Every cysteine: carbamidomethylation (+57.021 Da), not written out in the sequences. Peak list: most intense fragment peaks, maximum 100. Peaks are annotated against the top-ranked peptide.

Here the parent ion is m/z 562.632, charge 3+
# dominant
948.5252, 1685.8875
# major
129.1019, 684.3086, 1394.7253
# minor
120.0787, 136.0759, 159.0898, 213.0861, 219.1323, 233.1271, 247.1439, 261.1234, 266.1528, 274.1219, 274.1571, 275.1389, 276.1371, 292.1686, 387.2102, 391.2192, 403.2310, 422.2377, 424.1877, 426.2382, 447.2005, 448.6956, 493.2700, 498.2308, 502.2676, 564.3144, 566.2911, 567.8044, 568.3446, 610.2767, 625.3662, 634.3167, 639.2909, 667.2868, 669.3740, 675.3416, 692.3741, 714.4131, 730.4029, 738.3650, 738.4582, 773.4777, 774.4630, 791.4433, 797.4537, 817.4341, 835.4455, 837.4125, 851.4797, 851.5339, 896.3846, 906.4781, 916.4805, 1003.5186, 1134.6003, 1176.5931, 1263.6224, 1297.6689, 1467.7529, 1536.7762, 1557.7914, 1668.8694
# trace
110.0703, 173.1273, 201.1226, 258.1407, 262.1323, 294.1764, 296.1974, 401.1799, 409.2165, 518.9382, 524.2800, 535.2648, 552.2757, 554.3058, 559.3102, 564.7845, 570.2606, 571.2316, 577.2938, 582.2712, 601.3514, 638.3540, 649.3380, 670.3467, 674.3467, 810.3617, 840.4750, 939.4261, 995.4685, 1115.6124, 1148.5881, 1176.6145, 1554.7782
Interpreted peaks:
Imm-H 110.0703
Imm-Y 136.0759
Imm-W 159.0898
y2-H2O 201.1226
y2 219.1323
b2-H2O 274.1571
b2-NH3 275.1389
b2 292.1686
internal-PHR 391.2192
internal-YPY 424.1877
y7^2+ 426.2382
internal-PYW 447.2005
b4-NH3 535.2648
b4 552.2757
b8^2+ 564.7845
y9^2+ 567.8044
y10^2+ 649.3380
y6 714.4131
internal-PHRPIE 730.4029
b5 738.3650
internal-PYWPHR 837.4125
y7 851.4797
y8 948.5252
y9 1134.6003
y10 1297.6689
y11 1394.7253
b11 1467.7529
b12-H2O 1536.7762
b12 1554.7782
y12 1557.7914
p 1685.8875
What it could be:
1) KYPYWPHRPIESL | 99%
Modifications: none; Elemental formula: C82H116N20O19; Monoisotopic mass: 1684.8726 Da; Share of listed intensity explained: 43%; Order not fixed by the main ion series: P9-E11

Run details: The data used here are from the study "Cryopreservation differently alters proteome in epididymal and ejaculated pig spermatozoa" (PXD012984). Biological source: Sus scrofa domesticus. The sample: material: spermatozoa. Protein digestion was performed with trypsin. Which instrument? TripleTOF 5600.